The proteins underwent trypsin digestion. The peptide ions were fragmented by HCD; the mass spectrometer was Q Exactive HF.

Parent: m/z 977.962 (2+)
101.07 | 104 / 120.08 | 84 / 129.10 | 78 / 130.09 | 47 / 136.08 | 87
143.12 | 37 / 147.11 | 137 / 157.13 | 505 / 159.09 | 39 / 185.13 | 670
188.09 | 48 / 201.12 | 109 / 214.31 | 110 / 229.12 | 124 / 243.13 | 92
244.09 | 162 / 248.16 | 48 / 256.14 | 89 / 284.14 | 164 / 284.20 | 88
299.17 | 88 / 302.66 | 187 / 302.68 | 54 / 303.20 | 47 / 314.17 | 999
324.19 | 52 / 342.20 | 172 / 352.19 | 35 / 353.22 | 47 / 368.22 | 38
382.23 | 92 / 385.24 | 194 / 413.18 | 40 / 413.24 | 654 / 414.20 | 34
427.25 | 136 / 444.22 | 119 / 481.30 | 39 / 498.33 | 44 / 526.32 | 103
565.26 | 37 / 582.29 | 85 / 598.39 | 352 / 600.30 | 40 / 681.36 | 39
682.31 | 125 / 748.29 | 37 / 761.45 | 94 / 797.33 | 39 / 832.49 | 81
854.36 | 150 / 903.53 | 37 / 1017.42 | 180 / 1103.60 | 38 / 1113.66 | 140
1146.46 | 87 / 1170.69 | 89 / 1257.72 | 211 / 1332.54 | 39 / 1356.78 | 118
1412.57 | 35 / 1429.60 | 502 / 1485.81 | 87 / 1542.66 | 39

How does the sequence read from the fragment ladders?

Precursor (2+) at m/z 977.962: neutral mass 1953.909 Da.

From the C-terminus, the y series, with water plus one proton (19.018) as its origin:
y1 147.11: +128.09 = K
y2 248.16: +101.05 = T
y 682.31: +434.15 = an unread stretch
y 797.33: +115.02 = D
y 854.36: +57.03 = G
y 1017.42: +163.06 = Y
y 1146.46: +129.04 = E
y 1332.54: +186.08 = W
y 1429.60: +97.06 = P
Taking the last y ion from MH+ leaves 525.32 = an unread stretch

b-ion ladder, read starting at the N-terminus, from a single proton (1.007):
b2 185.13: +184.12 = a gap that fits A + L/I (order open)
b3 314.17: +129.04 = E
b4 413.24: +99.07 = V
b5 526.32: +113.08 = L/I

Combined: [gap 184.12]EVLPWEYGD[gap 434.15]TK. These steps give only the mass of each gap. L is written for L/I.

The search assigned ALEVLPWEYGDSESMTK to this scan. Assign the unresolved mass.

AL accounts for the 184.12 gap (calc. 184.121).
SESM accounts for the 434.15 gap (calc. 434.147).
Total: 1953.903 Da calculated, 1953.909 Da from the precursor.

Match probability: 0.99
Peak assignments: 129.10 y1-18, 130.09 y1-17, 136.08 Y immonium, 147.11 y1, 157.13 a2, 159.09 W immonium, 185.13 b2, 201.12 EV-28 internal, 229.12 EV internal, 243.13 LE internal, 248.16 y2, 256.14 PW-28 internal, 284.14 PW internal, 314.17 b3, 324.19 LEV-18 internal, 342.20 LEV internal, 385.24 a4, 413.18 PWE internal, 413.24 b4, 498.33 a5, 526.32 b5, 682.31 y6, 748.29 PWEYGD internal, 797.33 y7, 854.36 y8, 1017.42 y9, 1146.46 y10, 1332.54 y11, 1412.57 y12-17, 1429.60 y12